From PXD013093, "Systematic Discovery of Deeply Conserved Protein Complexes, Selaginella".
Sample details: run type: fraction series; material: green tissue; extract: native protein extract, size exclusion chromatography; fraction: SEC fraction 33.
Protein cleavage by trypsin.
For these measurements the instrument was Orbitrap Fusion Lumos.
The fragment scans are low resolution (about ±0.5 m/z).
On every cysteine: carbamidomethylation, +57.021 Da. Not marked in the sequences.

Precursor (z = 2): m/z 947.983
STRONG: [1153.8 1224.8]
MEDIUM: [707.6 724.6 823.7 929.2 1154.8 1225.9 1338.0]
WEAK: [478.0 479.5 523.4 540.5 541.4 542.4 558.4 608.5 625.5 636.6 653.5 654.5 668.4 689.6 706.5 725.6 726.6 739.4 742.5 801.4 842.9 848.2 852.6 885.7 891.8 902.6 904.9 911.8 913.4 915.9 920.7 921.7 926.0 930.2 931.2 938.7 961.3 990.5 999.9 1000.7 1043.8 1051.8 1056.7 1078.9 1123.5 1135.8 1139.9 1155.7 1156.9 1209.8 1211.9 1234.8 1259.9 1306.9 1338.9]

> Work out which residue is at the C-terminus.
Lysine (K)

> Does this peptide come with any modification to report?
Yes. Reportable: oxidation on M16.

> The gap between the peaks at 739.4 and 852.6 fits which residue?
Difference 113.2, in line with leucine or isoleucine (L/I) (residue mass 113.1).

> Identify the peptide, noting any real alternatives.
SITANAIAPGFIASDM(ox)TAK, probability 99%

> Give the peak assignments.
540.5 b6-18
558.4 b6
653.5 b7-18
668.4 y6
724.6 b8-18
739.4 y7
742.5 b8
852.6 y8
1043.8 b11
1056.7 y10
1139.9 b12-17
1153.8 y11
1154.8 y11 iso1
1209.8 b13-18
1224.8 y12
1225.9 y12 iso1
1338.0 y13
1338.9 y13 iso1

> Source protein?
3-oxoacyl-[acyl-carrier-protein] reductase (SELMODRAFT_271709, D8SMD0), residues 242 to 260; the same sequence is also encoded elsewhere (other genes: 1).